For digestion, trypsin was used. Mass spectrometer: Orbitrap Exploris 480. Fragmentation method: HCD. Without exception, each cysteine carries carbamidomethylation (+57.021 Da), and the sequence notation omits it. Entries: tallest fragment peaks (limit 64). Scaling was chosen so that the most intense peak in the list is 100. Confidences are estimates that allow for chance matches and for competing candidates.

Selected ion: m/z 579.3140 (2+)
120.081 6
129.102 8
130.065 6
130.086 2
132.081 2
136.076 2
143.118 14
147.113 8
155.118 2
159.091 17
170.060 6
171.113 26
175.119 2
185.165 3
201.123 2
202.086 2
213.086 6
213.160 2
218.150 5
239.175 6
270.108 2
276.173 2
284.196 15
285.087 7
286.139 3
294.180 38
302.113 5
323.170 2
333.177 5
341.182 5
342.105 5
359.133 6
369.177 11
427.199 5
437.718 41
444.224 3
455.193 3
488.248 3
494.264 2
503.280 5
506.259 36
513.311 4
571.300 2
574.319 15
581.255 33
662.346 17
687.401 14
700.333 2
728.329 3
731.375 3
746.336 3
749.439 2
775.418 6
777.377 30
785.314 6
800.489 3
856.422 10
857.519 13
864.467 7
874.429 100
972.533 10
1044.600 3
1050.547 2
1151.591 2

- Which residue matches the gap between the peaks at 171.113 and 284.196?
  gap=113.083; residue=leucine or isoleucine (L/I); residue mass=113.084

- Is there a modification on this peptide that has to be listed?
  None to report.

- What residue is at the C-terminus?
  The residue is lysine (K).

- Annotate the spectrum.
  {"120.08": "Imm-F", "129.10": "y1-H2O", "130.09": "y1-NH3", "143.12": "a2", "147.11": "y1", "171.11": "b2", "213.09": "internal PD", "270.11": "internal PDG", "276.17": "y2-H2O", "284.20": "b3", "294.18": "y2", "369.18": "internal PDGV", "437.72": "y8 2+", "488.25": "y4-H2O", "494.26": "y9 2+", "506.26": "y4", "581.26": "internal PDGVPD", "662.35": "y6", "777.38": "y7", "856.42": "y8-H2O", "874.43": "y8"}

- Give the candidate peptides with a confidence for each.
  {"GLIPDGVPDFK": 0.99}
Looks chimeric with: WDGLIAGLDAK/2 at m/z 579.81, with y2 218.15, b2 302.11, y3 333.18, b3 359.13, y5 503.28, y6 574.32, y7 687.40, y8 800.49, y10 972.53